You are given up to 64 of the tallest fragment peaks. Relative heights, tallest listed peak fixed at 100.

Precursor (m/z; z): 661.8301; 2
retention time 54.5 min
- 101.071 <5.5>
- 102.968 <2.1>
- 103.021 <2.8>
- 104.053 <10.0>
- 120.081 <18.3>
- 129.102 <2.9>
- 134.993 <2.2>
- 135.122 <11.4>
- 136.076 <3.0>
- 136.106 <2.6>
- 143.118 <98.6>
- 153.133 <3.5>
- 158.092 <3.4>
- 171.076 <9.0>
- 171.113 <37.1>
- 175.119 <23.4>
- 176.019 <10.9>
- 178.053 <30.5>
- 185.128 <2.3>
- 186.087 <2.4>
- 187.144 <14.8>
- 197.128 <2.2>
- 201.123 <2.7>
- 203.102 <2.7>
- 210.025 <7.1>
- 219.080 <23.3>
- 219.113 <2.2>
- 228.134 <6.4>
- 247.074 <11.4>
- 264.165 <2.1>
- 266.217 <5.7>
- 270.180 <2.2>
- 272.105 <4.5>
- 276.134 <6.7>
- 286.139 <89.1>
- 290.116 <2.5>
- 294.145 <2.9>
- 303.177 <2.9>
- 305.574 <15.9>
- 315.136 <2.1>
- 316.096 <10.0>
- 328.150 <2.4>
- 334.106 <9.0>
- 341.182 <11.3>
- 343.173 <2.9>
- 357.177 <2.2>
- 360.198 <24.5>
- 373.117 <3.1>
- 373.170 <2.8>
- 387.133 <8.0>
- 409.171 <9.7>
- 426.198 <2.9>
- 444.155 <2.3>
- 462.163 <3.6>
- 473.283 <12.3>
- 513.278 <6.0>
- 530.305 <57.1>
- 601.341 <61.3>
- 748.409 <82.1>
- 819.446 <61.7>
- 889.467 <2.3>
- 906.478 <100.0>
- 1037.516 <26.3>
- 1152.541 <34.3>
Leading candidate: GIDMSAFAGLGQR
Estimated confidence: high
Modifications: none; Bond coverage: 11 of 12; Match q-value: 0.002; Precursor neutral mass: 1321.646 Da; Specificity: one end was not made by the enzyme
Interpreted peaks:
mz,ion
175.12,y1
303.18,y2
360.20,y3
473.28,y4
530.31,y5
601.34,y6
748.41,y7
819.45,y8
906.48,y9
1037.52,y10
1152.54,y11
171.11,b2
286.14,b3
158.09,y1-NH3
343.17,y3-NH3
513.28,y5-NH3
143.12,a2
186.09,internal GQ
219.08,internal MS
219.11,internal AF
228.13,internal GLG
247.07,internal DM
272.11,internal MSA-H2O
276.13,internal FAG
290.12,internal MSA
316.10,internal DMS-H2O
334.11,internal DMS
101.07,imm(Q)
104.05,imm(M)
120.08,imm(F)

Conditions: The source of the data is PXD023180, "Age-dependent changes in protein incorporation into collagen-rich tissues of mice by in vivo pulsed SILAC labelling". The biological material was derived from Mus musculus. Digestion enzyme: trypsin. The fragments were produced by HCD.